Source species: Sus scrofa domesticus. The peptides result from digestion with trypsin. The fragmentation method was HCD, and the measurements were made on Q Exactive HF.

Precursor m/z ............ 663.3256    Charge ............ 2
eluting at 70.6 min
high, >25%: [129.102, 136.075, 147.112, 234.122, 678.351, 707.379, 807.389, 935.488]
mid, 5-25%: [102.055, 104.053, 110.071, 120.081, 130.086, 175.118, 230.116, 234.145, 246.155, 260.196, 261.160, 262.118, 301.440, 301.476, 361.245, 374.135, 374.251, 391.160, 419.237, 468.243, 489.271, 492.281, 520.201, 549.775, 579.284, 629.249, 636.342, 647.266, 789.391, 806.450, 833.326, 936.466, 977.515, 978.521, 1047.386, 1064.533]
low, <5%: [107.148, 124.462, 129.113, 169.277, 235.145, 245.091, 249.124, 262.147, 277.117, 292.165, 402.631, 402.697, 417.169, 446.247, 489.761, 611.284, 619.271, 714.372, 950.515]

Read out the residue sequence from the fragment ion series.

Neutral precursor mass: 1324.637 Da, from m/z 663.3256 at charge 2+.

y series, C-terminal residue first, counted from water plus a proton (19.018):
y1 147.112: +128.094 = K
y3 374.251: +227.139 = a gap (could be A + R, or L/I + N, or Q + V, in either order)
y4 489.271: +115.020 = D
y5 636.342: +147.071 = F
y6 707.379: +71.037 = A
y7 806.450: +99.071 = V
y8 935.488: +129.038 = E
y9 1064.533: +129.045 = E
Step from the final y ion to the whole peptide (MH+): 261.11 = a gap (could be F + N, in either order)

The b series goes from the N-terminus, and its starting value is a proton (1.007):
b2 262.118: +261.111 = a gap (could be F + N, in either order)
b3 391.160: +129.042 = E
b4 520.201: +129.041 = E
b5 619.271: +99.070 = V

So far the sequence reads [261.111 Da]EEVAFD[227.139 Da]K, with masses in place of the unread parts.

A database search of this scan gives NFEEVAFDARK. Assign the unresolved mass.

261.111 Da is NF, whose residues add up to 261.111.
227.139 Da is AR, whose residues add up to 227.138.
Peptide mass: 1324.641 Da (calculated).

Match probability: 99%
Matched peaks: 102.055 = Imm-E | 120.081 = Imm-F | 129.102 = y(1)-H2O+ | 129.113 = Imm-R | 130.086 = y(1)-NH3+ | 147.112 = y(1)+ | 234.122 = a(2)+ | 245.091 = b(2)-NH3+ | 262.118 = b(2)+ | 374.135 = b(3)-NH3+ | 374.251 = y(3)+ | 391.160 = b(3)+ | 468.243 = y(8)++ | 489.271 = y(4)+ | 520.201 = b(4)+ | 619.271 = b(5)+ | 636.342 = y(5)+ | 707.379 = y(6)+ | 806.450 = y(7)+ | 935.488 = y(8)+ | 1064.533 = y(9)+